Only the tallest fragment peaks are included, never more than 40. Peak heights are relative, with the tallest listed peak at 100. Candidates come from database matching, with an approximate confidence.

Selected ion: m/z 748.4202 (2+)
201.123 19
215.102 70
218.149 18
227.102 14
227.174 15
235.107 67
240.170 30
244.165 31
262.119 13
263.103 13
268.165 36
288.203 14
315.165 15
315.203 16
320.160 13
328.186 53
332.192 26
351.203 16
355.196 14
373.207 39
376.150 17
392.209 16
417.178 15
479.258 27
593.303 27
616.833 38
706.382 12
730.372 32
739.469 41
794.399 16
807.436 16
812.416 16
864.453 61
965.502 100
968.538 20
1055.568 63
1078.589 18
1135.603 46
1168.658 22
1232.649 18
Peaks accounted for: 215.102 b2; 244.165 y2; 315.165 int(LSGG); 315.203 y3; 328.186 b3; 739.469 y7; 968.538 y10; 1055.568 y11; 1168.658 y12
Likeliest peptide: DVLLSGGDPLTLAPK (near certain, 99%)
Formula: C67H114N16O22
Mass error: -2.3 ppm
Explained intensity: 29%
Bonds covered: 7 of 14
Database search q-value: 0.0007
Measured neutral mass: 1494.826 Da
Residues the ladder does not order: D1-V2, G6-D8, P9-L12, P14-K15

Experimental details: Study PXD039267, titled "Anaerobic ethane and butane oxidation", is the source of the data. Recorded for this sample: organism: enrichment culture dominated by Candidatus Alkanivorans nitratireducens; material: enrichment culture cells; treatment: butane and nitrate; time: Phase 2 (nitrite reduction after nitrate depletion); setting: anaerobic bioreactor. Digestion of the proteins employed trypsin. Spectra were recorded on Q Exactive using HCD fragmentation.